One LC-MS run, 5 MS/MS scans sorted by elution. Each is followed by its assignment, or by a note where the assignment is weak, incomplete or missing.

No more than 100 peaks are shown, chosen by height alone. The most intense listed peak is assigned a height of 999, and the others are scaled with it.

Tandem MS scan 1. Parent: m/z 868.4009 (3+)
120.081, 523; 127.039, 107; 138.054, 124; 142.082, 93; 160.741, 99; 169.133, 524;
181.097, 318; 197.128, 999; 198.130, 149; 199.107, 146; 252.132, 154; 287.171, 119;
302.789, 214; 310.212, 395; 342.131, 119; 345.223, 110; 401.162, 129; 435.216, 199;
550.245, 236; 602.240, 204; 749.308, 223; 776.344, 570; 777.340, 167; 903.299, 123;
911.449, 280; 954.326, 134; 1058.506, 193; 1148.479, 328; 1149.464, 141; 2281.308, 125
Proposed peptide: PVIPSDTSNFPTAQGSNNPEDNSSK
How sure: fairly confident
Identified fragments:
197.128,b2
776.344,y7
169.133,a2
120.081,Imm-F
310.212,b3
1148.479,y11
181.097,int(PT-H2O)
911.449,b9
550.245,y5
602.240,int(PSDTSN)
435.216,y4
1058.506,b10
198.130,b2 M+1
199.107,int(PT)
342.131,int(PED)

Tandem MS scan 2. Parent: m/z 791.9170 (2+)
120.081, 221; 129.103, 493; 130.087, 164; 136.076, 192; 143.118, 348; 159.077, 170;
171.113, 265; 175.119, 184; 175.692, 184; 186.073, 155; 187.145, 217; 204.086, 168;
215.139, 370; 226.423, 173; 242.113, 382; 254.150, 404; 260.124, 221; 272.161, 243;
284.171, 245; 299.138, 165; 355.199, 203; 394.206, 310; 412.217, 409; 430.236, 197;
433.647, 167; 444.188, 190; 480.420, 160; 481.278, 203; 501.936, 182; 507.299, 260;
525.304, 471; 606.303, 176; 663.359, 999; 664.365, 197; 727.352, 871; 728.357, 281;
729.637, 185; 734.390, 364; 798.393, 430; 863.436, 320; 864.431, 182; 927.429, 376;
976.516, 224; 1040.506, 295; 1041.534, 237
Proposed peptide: GLTGTLIEAPAQM[+15.9949]HK
How sure: confident
Identified fragments:
663.359,y6-CH4SO
727.352,y6
129.103,y1-H2O
525.304,b6-H2O
798.393,y7
412.217,b5-H2O
254.150,b3-H2O
242.113,int(TGT-H2O)
927.429,y8
734.390,y7-CH4SO
143.118,a2
863.436,y8-CH4SO
1040.506,y9
728.357,y6 M+1
171.113,b2
284.171,y2
272.161,b3
976.516,y9-CH4SO
260.124,int(TGT)
664.365,y6-CH4SO M+1
430.236,b5
444.188,int(PAQM[+15.9949])
130.087,y1-NH3

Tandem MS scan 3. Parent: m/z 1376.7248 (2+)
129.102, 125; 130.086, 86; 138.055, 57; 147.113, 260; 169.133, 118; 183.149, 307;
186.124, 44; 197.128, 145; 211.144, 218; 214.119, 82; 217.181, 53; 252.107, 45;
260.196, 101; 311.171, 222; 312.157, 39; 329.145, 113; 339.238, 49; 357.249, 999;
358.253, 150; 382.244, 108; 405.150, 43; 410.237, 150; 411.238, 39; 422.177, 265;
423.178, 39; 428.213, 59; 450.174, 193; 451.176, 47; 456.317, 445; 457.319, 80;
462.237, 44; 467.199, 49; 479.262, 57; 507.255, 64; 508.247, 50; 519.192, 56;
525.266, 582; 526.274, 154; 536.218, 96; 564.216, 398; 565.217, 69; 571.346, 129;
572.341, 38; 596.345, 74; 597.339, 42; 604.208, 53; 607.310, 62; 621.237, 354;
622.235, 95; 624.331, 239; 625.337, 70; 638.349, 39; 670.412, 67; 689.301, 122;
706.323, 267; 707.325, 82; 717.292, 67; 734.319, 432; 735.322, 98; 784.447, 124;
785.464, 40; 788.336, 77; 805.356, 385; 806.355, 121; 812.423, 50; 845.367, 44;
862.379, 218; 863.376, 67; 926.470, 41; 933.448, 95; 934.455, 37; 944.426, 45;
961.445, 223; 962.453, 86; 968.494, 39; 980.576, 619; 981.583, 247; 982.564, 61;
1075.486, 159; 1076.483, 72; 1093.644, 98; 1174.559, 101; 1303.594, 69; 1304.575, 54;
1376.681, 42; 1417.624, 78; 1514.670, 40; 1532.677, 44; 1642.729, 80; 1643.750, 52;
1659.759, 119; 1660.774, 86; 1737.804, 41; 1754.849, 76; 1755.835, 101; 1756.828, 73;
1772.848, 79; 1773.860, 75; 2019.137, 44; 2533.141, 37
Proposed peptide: [-17.0265]-QSNHNGLAGVNVENNKIPVNVDVPIK
How sure: confident
Identified fragments:
357.249,y3
980.576,y9
525.266,int(PVNVD)
456.317,y4
734.319,b7
564.216,b5
805.356,b8
621.237,b6
183.149,int(IP-CO)
706.323,a7
422.177,a4
147.113,y1
981.583,y9 M+1
624.331,int(PVNVDV)
961.445,b10
311.171,int(PVN)
211.144,int(IP)
862.379,b9
450.174,b4
1075.486,b11
526.274,int(PVNVD) M+1
410.237,int(PVNV)
358.253,y3 M+1
197.128,int(PV)
571.346,y5
129.102,y1-H2O
784.447,y7
806.355,b8 M+1
1659.759,b16
169.133,int(PV-CO)
329.145,int(NVD)
260.196,y2
1174.559,b12
1755.835,b17-NH3
735.322,b7 M+1
536.218,a5
622.235,b6 M+1
933.448,a10
130.086,y1-NH3
962.453,b10 M+1
1660.774,b16 M+1
214.119,int(VN)
707.325,a7 M+1
457.319,y4 M+1
1772.848,b17
788.336,b8-NH3
1754.849,b17-H2O
1773.860,b17 M+1
1756.828,b17-NH3 M+1
1076.483,b11 M+1
625.337,int(PVNVDV) M+1
1303.594,b13
565.217,b5 M+1
670.412,y6
717.292,b7-NH3
863.376,b9 M+1
428.213,int(VNVD)
604.208,b6-NH3
339.238,y3-H2O
451.176,b4 M+1
252.107,int(NH)
944.426,b10-NH3
186.124,int(VN-CO)
2019.137,y19
1514.670,b15-NH3
423.178,a4 M+1
312.157,int(DVP)
411.238,int(PVNV) M+1
934.455,a10 M+1

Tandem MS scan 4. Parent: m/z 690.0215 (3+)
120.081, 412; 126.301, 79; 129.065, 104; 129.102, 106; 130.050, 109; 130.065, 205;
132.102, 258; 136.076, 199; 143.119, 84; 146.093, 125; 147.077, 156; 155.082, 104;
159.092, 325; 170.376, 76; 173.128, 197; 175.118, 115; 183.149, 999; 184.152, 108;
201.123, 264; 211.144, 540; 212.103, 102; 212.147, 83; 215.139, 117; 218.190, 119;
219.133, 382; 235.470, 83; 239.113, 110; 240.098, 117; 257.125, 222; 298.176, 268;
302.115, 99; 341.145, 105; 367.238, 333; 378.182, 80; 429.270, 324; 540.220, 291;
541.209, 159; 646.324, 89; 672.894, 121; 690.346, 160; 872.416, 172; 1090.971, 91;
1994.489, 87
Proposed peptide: QQWDPENKFGAGAPIPLSL
How sure: tentative
Identified fragments:
120.081,Imm-F
219.133,y2
159.092,Imm-W
429.270,y4
540.220,b4-H2O
298.176,int(PLS)
201.123,y2-H2O
132.102,y1
257.125,b2
541.209,b4-NH3
240.098,b2-NH3
239.113,b2-H2O
341.145,int(PEN)

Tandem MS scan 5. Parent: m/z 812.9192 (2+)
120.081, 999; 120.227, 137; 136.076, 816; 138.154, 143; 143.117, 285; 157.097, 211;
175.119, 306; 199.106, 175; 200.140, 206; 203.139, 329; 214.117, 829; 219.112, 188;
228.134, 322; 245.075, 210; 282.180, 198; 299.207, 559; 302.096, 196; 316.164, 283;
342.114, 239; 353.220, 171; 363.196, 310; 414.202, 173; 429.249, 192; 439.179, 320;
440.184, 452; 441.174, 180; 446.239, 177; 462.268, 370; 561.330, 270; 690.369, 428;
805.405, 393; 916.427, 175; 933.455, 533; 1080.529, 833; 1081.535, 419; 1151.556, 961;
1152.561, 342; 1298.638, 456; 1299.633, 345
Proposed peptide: VGGLFAFQDEVVTSR
How sure: confident
Identified fragments:
120.081,Imm-F
1151.556,y10
1080.529,y9
214.117,b3
933.455,y8
1298.638,y11
690.369,y6
1081.535,y9 M+1
805.405,y7
462.268,y4
1299.633,y11 M+1
1152.561,y10 M+1
228.134,int(GGL)
363.196,y3
175.119,y1
561.330,y5
157.097,b2
245.075,int(DE)
219.112,int(FA)
916.427,y8-NH3

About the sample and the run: Proteolysis: trypsin. Mass spectrometer: Q Exactive HF.